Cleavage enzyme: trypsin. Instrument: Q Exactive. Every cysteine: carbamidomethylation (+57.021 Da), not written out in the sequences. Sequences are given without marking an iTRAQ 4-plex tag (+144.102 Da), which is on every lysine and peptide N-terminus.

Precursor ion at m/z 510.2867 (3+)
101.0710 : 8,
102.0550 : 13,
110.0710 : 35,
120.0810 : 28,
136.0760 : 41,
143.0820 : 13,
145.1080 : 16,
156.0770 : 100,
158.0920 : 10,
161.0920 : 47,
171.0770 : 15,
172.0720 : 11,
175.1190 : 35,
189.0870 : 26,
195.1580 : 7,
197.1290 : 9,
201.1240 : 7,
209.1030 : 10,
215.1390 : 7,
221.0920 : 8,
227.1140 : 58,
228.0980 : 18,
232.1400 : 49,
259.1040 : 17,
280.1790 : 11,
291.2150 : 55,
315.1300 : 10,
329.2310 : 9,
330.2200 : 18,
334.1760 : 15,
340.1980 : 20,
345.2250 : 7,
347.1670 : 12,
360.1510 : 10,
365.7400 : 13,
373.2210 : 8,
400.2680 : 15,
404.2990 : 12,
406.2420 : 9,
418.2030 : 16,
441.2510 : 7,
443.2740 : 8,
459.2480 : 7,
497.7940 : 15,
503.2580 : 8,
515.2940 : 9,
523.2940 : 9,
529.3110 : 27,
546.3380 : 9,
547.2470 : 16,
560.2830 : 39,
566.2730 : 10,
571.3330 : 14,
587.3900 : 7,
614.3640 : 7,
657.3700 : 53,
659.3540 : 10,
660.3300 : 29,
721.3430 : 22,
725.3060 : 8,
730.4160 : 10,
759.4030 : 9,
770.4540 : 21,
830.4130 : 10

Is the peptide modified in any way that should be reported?
Yes: deamidation on N11.

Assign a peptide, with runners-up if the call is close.
ALAEQLVLEAN[Deamidated]GR - 0.99

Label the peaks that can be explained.
175.1190 = y1 | 232.1400 = y2 | 347.1670 = y3 | 418.2030 = y4 | 547.2470 = y5 | 660.3300 = y6 | 759.4030 = y7 | 329.2310 = b2 | 400.2680 = b3 | 529.3110 = b4 | 657.3700 = b5 | 770.4540 = b6 | 158.0920 = y1-NH3 | 101.0710 = imm. Q | 102.0550 = imm. E | 145.1080 = tag ion

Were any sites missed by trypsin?
No, none.

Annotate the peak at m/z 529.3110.
m/z 529.3110 is labelled b4, which refers to the first 4 residues (ALAE), charge 1+.

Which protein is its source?
3 beta-hydroxysteroid dehydrogenase type 7 (Hsd3b7, Q9EQC1), residues 164 to 176.